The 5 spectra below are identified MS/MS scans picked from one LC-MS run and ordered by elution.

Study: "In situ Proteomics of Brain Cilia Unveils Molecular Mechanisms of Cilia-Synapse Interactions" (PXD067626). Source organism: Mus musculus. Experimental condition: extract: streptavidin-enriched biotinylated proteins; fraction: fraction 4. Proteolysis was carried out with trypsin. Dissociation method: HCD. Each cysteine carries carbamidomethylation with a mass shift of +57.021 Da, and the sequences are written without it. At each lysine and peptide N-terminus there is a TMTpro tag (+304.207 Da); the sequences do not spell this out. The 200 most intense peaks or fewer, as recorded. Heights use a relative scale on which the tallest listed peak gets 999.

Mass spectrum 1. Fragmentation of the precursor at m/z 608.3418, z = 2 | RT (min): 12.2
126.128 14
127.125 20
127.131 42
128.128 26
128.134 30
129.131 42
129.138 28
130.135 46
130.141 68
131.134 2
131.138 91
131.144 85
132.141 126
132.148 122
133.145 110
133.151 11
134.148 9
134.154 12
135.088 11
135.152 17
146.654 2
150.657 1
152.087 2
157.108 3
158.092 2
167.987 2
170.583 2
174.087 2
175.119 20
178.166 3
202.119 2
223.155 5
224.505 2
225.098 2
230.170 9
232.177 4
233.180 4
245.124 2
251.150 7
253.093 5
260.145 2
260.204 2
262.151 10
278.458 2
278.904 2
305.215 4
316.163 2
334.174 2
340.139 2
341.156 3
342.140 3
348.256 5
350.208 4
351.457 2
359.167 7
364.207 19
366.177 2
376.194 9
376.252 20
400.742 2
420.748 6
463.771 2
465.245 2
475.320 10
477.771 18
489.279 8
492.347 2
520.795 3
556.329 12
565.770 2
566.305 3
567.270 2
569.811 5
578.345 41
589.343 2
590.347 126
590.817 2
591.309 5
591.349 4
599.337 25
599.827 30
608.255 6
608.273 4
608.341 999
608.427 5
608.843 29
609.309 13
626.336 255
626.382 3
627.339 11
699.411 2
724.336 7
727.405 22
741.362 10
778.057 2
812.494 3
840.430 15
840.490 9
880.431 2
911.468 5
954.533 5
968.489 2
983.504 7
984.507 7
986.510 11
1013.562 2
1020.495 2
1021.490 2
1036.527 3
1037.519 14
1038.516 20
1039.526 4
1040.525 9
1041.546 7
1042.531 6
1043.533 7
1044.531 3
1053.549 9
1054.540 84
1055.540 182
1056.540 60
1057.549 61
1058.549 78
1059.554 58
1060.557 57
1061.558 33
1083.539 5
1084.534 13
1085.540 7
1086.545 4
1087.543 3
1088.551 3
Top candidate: AVDHINSR - 0.99
Assigned peaks:
175.119 → y1
262.151 → y2
376.194 → y3
489.279 → y4
626.336 → y5
741.362 → y6
840.430 → y7
376.252 → b1
475.320 → b2
590.347 → b3
727.405 → b4
364.207 → b4++
840.490 → b5
420.748 → b5++
954.533 → b6
477.771 → b6++
157.108 → y1-H2O
158.092 → y1-NH3
245.124 → y2-NH3
359.167 → y3-NH3
724.336 → y6-NH3
348.256 → a1
699.411 → a4
812.494 → a5
599.337 → prec-H2O++
599.827 → prec-NH3++
608.341 → prec++
223.155 → int. HI-CO
225.098 → int. DH-CO
251.150 → int. HI
253.093 → int. DH
366.177 → int. DHI
465.245 → int. VDHI
305.215 → tag ion
126.128 → tag reporter
127.125 → tag reporter
127.131 → tag reporter
128.128 → tag reporter
128.134 → tag reporter
129.131 → tag reporter
129.138 → tag reporter
130.135 → tag reporter
130.141 → tag reporter
131.134 → tag reporter
131.138 → tag reporter
131.144 → tag reporter
132.141 → tag reporter
132.148 → tag reporter
133.145 → tag reporter
133.151 → tag reporter
134.148 → tag reporter
134.154 → tag reporter
135.152 → tag reporter
591.349 → b3 M+1
608.843 → prec++ M+1
627.339 → y5 M+1

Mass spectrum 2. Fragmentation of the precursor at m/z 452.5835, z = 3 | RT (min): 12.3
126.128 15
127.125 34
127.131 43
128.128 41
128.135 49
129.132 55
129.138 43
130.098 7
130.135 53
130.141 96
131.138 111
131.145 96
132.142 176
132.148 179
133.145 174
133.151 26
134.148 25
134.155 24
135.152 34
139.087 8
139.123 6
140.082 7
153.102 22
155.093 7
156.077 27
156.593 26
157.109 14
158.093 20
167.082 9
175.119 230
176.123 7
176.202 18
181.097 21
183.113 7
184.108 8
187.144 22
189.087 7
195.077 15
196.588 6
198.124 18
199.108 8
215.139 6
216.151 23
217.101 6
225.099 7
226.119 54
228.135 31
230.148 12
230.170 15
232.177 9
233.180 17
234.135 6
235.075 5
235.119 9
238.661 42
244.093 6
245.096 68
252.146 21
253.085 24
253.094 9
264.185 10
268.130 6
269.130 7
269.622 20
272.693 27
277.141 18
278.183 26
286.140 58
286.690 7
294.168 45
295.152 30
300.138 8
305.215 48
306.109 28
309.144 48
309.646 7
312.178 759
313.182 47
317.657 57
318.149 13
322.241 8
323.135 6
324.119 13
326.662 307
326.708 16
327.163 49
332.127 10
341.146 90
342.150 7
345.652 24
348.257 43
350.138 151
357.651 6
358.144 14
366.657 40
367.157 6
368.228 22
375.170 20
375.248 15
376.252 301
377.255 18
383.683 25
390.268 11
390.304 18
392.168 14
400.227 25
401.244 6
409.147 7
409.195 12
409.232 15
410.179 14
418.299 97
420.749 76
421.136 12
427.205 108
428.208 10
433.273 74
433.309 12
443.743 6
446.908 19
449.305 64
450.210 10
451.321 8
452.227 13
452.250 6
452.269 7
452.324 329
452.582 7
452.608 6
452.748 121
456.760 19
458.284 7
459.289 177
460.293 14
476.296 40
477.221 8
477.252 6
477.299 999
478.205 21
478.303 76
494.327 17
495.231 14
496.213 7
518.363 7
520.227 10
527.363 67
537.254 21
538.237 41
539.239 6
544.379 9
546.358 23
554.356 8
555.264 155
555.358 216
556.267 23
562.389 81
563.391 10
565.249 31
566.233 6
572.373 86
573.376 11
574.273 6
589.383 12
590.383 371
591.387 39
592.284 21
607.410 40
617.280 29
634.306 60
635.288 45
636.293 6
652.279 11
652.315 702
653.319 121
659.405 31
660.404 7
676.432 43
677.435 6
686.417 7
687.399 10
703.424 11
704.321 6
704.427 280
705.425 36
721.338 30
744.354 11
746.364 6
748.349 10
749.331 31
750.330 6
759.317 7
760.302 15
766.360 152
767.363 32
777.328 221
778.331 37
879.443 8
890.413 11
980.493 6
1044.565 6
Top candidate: ATINPQDHR - 0.99
Assigned peaks:
175.119 → y1
312.178 → y2
156.593 → y2++
427.205 → y3
555.264 → y4
652.315 → y5
326.662 → y5++
766.360 → y6
383.683 → y6++
879.443 → y7
980.493 → y8
376.252 → b1
477.299 → b2
590.383 → b3
704.427 → b4
1044.565 → b7
157.109 → y1-H2O
158.093 → y1-NH3
294.168 → y2-H2O
295.152 → y2-NH3
409.195 → y3-H2O
410.179 → y3-NH3
537.254 → y4-H2O
538.237 → y4-NH3
269.130 → y4-H2O++
269.622 → y4-NH3++
634.306 → y5-H2O
635.288 → y5-NH3
317.657 → y5-H2O++
318.149 → y5-NH3++
748.349 → y6-H2O
749.331 → y6-NH3
375.170 → y6-NH3++
459.289 → b2-H2O
572.373 → b3-H2O
686.417 → b4-H2O
687.399 → b4-NH3
348.257 → a1
449.305 → a2
562.389 → a3
676.432 → a4
446.908 → prec-NH3+++
452.582 → prec+++
187.144 → int. TI-CO
198.124 → int. PQ-CO
215.139 → int. TI
225.099 → int. DH-CO
226.119 → int. PQ
228.135 → int. IN
244.093 → int. QD
253.094 → int. DH
341.146 → int. PQD
478.205 → int. PQDH
305.215 → tag ion
126.128 → tag reporter
127.125 → tag reporter
127.131 → tag reporter
128.128 → tag reporter
128.135 → tag reporter
129.132 → tag reporter
129.138 → tag reporter
130.135 → tag reporter
130.141 → tag reporter
131.138 → tag reporter
131.145 → tag reporter
132.142 → tag reporter
132.148 → tag reporter
133.145 → tag reporter
133.151 → tag reporter
134.148 → tag reporter
134.155 → tag reporter
135.152 → tag reporter
176.123 → y1 M+1
313.182 → y2 M+1
327.163 → y5++ M+1
342.150 → int. PQD M+1
377.255 → b1 M+1
428.208 → y3 M+1
460.293 → b2-H2O M+1
478.303 → b2 M+1
539.239 → y4-NH3 M+1
556.267 → y4 M+1
563.391 → a3 M+1
573.376 → b3-H2O M+1
591.387 → b3 M+1
636.293 → y5-NH3 M+1
653.319 → y5 M+1
677.435 → a4 M+1
705.425 → b4 M+1
750.330 → y6-NH3 M+1
767.363 → y6 M+1

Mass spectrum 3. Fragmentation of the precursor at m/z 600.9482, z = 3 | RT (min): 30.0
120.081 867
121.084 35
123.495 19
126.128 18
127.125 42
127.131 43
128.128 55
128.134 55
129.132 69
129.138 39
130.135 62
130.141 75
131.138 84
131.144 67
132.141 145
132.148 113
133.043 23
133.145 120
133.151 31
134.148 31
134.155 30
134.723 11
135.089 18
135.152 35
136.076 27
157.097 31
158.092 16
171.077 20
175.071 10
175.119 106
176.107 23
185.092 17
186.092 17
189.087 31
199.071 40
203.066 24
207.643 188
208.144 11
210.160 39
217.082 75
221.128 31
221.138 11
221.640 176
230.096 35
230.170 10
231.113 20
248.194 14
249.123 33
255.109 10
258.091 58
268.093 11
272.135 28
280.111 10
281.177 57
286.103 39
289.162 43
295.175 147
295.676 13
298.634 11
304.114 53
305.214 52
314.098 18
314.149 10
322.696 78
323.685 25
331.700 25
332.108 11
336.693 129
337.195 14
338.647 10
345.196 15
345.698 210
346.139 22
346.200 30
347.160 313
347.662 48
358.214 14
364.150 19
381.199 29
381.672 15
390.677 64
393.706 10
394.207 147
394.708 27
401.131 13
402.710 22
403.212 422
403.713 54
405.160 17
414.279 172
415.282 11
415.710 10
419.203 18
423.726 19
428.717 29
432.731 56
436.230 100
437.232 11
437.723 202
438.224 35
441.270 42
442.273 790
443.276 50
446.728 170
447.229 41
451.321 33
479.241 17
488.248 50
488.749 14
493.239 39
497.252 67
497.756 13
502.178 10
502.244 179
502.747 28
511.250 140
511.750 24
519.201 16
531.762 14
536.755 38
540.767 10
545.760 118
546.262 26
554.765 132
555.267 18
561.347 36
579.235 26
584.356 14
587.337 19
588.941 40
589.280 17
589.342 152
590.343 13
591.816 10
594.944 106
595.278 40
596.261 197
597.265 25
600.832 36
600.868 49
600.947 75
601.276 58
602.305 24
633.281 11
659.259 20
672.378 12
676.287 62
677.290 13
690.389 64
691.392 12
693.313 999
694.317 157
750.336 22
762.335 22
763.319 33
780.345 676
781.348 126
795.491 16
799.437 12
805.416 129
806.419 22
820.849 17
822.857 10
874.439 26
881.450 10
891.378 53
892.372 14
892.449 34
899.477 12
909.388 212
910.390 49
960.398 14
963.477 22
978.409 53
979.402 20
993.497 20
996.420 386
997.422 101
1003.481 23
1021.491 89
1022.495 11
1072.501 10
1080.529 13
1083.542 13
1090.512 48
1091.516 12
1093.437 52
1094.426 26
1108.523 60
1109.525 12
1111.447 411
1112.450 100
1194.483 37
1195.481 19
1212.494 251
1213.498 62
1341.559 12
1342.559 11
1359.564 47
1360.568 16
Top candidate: HFTDSESPCFNR - 0.99
Assigned peaks:
175.119 → y1
289.162 → y2
436.230 → y3
596.261 → y4
298.634 → y4++
693.313 → y5
347.160 → y5++
780.345 → y6
390.677 → y6++
909.388 → y7
996.420 → y8
1111.447 → y9
1212.494 → y10
1359.564 → y11
442.273 → b1
221.640 → b1++
589.342 → b2
295.175 → b2++
690.389 → b3
345.698 → b3++
805.416 → b4
403.212 → b4++
892.449 → b5
446.728 → b5++
1021.491 → b6
511.250 → b6++
1108.523 → b7
554.765 → b7++
158.092 → y1-NH3
272.135 → y2-NH3
419.203 → y3-NH3
579.235 → y4-NH3
676.287 → y5-NH3
338.647 → y5-NH3++
762.335 → y6-H2O
763.319 → y6-NH3
381.672 → y6-H2O++
891.378 → y7-H2O
978.409 → y8-H2O
1093.437 → y9-H2O
1094.426 → y9-NH3
1194.483 → y10-H2O
1341.559 → y11-H2O
672.378 → b3-H2O
336.693 → b3-H2O++
394.207 → b4-H2O++
874.439 → b5-H2O
437.723 → b5-H2O++
1003.481 → b6-H2O
502.244 → b6-H2O++
1090.512 → b7-H2O
545.760 → b7-H2O++
414.279 → a1
561.347 → a2
993.497 → a6
1080.529 → a7
594.944 → prec-H2O+++
600.947 → prec+++
157.097 → int. SP-CO
175.071 → int. DS-CO
185.092 → int. SP
189.087 → int. TD-CO
199.071 → int. TD-H2O
203.066 → int. DS
217.082 → int. TD
221.128 → int. FT-CO
230.096 → int. PC-CO
231.113 → int. FT-H2O
249.123 → int. FT
258.091 → int. PC
286.103 → int. TDS-H2O
304.114 → int. TDS
314.098 → int. DSE-H2O
332.108 → int. DSE
346.139 → int. FTD-H2O
364.150 → int. FTD
405.160 → int. PCF
519.201 → int. PCFN
120.081 → Imm-F
133.043 → Imm-C(cam)
305.214 → tag ion
126.128 → tag reporter
127.125 → tag reporter
127.131 → tag reporter
128.128 → tag reporter
128.134 → tag reporter
129.132 → tag reporter
129.138 → tag reporter
130.135 → tag reporter
130.141 → tag reporter
131.138 → tag reporter
131.144 → tag reporter
132.141 → tag reporter
132.148 → tag reporter
133.145 → tag reporter
133.151 → tag reporter
134.148 → tag reporter
134.155 → tag reporter
135.152 → tag reporter
121.084 → Imm-F M+1
295.676 → b2++ M+1
337.195 → b3-H2O++ M+1
346.200 → b3++ M+1
347.662 → y5++ M+1
394.708 → b4-H2O++ M+1
403.713 → b4++ M+1
415.282 → a1 M+1
437.232 → y3 M+1
438.224 → b5-H2O++ M+1
443.276 → b1 M+1
447.229 → b5++ M+1
502.747 → b6-H2O++ M+1
511.750 → b6++ M+1
546.262 → b7-H2O++ M+1
555.267 → b7++ M+1
590.343 → b2 M+1
595.278 → prec-H2O+++ M+1
597.265 → y4 M+1
601.276 → prec+++ M+1
677.290 → y5-NH3 M+1
691.392 → b3 M+1
694.317 → y5 M+1
781.348 → y6 M+1
806.419 → b4 M+1
910.390 → y7 M+1
997.422 → y8 M+1
1022.495 → b6 M+1
1091.516 → b7-H2O M+1
1109.525 → b7 M+1
1112.450 → y9 M+1
1195.481 → y10-H2O M+1
1213.498 → y10 M+1
1342.559 → y11-H2O M+1
1360.568 → y11 M+1

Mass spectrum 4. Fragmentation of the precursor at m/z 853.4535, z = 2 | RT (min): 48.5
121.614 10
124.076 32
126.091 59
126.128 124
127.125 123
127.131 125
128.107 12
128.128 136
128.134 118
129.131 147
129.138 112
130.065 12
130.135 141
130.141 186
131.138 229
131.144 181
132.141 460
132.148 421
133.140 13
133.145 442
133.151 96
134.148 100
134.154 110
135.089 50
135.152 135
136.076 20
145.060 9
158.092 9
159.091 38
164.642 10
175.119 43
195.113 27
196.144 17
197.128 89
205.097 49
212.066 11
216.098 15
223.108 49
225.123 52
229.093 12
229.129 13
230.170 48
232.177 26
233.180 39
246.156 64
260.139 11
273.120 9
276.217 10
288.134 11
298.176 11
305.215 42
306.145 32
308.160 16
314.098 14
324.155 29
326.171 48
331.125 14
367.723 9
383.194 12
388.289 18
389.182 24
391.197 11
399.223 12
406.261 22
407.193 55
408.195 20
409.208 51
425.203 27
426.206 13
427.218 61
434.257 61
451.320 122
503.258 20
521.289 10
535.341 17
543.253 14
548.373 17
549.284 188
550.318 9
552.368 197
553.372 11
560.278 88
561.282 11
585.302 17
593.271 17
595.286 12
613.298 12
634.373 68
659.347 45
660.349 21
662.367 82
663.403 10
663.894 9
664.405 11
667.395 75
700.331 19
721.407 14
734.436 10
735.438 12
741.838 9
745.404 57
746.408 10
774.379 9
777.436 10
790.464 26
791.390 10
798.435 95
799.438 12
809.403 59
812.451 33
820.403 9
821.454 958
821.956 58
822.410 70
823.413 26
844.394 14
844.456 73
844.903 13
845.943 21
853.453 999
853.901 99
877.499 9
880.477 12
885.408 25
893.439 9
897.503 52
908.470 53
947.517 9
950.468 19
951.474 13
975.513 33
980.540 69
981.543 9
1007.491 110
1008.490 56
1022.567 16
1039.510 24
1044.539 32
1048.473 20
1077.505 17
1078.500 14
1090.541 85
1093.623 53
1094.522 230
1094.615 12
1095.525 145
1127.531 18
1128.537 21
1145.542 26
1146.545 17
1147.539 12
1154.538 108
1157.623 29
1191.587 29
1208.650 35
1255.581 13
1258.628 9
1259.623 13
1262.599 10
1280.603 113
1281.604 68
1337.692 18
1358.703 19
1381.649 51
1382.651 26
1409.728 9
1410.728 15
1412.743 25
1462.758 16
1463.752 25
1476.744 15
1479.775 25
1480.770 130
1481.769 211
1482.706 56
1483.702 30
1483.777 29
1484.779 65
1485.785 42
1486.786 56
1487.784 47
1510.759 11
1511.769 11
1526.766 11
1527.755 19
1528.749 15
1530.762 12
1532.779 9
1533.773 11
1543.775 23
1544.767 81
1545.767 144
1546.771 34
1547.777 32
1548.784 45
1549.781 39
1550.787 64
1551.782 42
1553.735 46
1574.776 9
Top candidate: EDIM[+15.9949]VMDTK - 0.99
Assigned peaks:
451.320 → y1
552.368 → y2
667.395 → y3
798.435 → y4
897.503 → y5
1044.539 → y6
1157.623 → y7
434.257 → b1
549.284 → b2
662.367 → b3
809.403 → b4
908.470 → b5
1039.510 → b6
1154.538 → b7
1255.581 → b8
535.341 → y2-NH3
880.477 → y5-NH3
980.540 → y6-CH4SO
1093.623 → y7-CH4SO
1208.650 → y8-CH4SO
745.404 → b4-CH4SO
791.390 → b4-H2O
975.513 → b6-CH4SO
1090.541 → b7-CH4SO
1191.587 → b8-CH4SO
406.261 → a1
521.289 → a2
634.373 → a3
821.454 → prec-CH4SO++
853.453 → prec++
305.215 → tag ion
126.128 → tag reporter
127.125 → tag reporter
127.131 → tag reporter
128.128 → tag reporter
128.134 → tag reporter
129.131 → tag reporter
129.138 → tag reporter
130.135 → tag reporter
130.141 → tag reporter
131.138 → tag reporter
131.144 → tag reporter
132.141 → tag reporter
132.148 → tag reporter
133.140 → tag reporter
133.145 → tag reporter
133.151 → tag reporter
134.148 → tag reporter
134.154 → tag reporter
135.152 → tag reporter
553.372 → y2 M+1
746.408 → b4-CH4SO M+1
799.438 → y4 M+1
821.956 → prec-CH4SO++ M+1
981.543 → y6-CH4SO M+1

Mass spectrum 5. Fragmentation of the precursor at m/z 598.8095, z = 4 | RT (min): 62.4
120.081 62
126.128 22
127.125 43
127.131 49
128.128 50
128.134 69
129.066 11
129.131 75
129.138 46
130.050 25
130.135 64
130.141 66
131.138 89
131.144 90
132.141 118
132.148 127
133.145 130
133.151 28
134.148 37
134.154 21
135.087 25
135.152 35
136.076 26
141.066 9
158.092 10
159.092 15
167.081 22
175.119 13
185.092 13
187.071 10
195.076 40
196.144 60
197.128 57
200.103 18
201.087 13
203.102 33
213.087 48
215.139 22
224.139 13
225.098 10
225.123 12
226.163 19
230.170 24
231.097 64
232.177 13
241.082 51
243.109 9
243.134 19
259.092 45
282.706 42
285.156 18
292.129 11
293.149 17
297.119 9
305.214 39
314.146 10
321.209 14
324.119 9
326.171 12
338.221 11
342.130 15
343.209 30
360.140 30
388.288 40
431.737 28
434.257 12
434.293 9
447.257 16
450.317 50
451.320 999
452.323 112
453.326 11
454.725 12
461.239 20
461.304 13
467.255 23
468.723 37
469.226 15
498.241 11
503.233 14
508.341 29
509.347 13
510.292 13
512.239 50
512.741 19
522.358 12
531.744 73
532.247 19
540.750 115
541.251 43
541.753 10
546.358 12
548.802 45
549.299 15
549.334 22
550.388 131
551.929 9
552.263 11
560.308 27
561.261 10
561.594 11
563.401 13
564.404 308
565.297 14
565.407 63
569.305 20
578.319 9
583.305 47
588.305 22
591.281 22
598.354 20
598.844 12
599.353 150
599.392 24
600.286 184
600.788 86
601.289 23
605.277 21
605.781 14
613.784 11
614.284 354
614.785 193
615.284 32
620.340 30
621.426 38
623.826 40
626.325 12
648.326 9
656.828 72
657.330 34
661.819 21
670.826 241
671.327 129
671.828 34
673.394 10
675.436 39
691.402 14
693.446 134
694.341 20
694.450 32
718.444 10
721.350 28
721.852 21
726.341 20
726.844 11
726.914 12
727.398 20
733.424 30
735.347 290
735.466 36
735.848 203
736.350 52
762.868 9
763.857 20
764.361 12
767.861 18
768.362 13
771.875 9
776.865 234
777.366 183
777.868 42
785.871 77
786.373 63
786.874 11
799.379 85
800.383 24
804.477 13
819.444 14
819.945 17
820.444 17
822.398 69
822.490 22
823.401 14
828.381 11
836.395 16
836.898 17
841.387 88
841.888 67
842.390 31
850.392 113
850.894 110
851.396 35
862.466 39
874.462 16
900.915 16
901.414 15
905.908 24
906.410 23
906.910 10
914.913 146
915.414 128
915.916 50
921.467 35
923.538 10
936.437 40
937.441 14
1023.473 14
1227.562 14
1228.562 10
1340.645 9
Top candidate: YDTDHSGFIETEELK - 0.99
Assigned peaks:
451.320 → y1
226.163 → y1++
564.404 → y2
282.706 → y2++
693.446 → y3
822.490 → y4
923.538 → y5
583.305 → b2
799.379 → b4
936.437 → b5
468.723 → b5++
1023.473 → b6
512.239 → b6++
540.750 → b7++
1227.562 → b8
614.284 → b8++
1340.645 → b9
670.826 → b9++
735.347 → b10++
785.871 → b11++
850.392 → b12++
914.913 → b13++
434.293 → y1-NH3
675.436 → y3-H2O
338.221 → y3-H2O++
804.477 → y4-H2O
565.297 → b2-H2O
503.233 → b6-H2O++
531.744 → b7-H2O++
605.277 → b8-H2O++
661.819 → b9-H2O++
726.341 → b10-H2O++
776.865 → b11-H2O++
841.387 → b12-H2O++
905.908 → b13-H2O++
203.102 → int. ET-CO
213.087 → int. ET-H2O
215.139 → int. IE-CO
225.098 → int. HS
225.123 → int. IE-H2O
231.097 → int. ET
241.082 → int. EE-H2O
243.134 → int. IE
259.092 → int. EE
292.129 → int. SGF
342.130 → int. ETE-H2O
360.140 → int. ETE
120.081 → Imm-F
136.076 → Imm-Y
305.214 → tag ion
126.128 → tag reporter
127.125 → tag reporter
127.131 → tag reporter
128.128 → tag reporter
128.134 → tag reporter
129.131 → tag reporter
129.138 → tag reporter
130.135 → tag reporter
130.141 → tag reporter
131.138 → tag reporter
131.144 → tag reporter
132.141 → tag reporter
132.148 → tag reporter
133.145 → tag reporter
133.151 → tag reporter
134.148 → tag reporter
134.154 → tag reporter
135.152 → tag reporter
452.323 → y1 M+1
453.326 → y1 M+2
469.226 → b5++ M+1
512.741 → b6++ M+1
532.247 → b7-H2O++ M+1
541.251 → b7++ M+1
541.753 → b7++ M+2
565.407 → y2 M+1
605.781 → b8-H2O++ M+1
614.785 → b8++ M+1
615.284 → b8++ M+2
671.327 → b9++ M+1
671.828 → b9++ M+2
694.450 → y3 M+1
726.844 → b10-H2O++ M+1
735.848 → b10++ M+1
736.350 → b10++ M+2
777.366 → b11-H2O++ M+1
777.868 → b11-H2O++ M+2
786.373 → b11++ M+1
786.874 → b11++ M+2
800.383 → b4 M+1
841.888 → b12-H2O++ M+1
842.390 → b12-H2O++ M+2
850.894 → b12++ M+1
851.396 → b12++ M+2
906.410 → b13-H2O++ M+1
906.910 → b13-H2O++ M+2
915.414 → b13++ M+1
915.916 → b13++ M+2
937.441 → b5 M+1
1228.562 → b8 M+1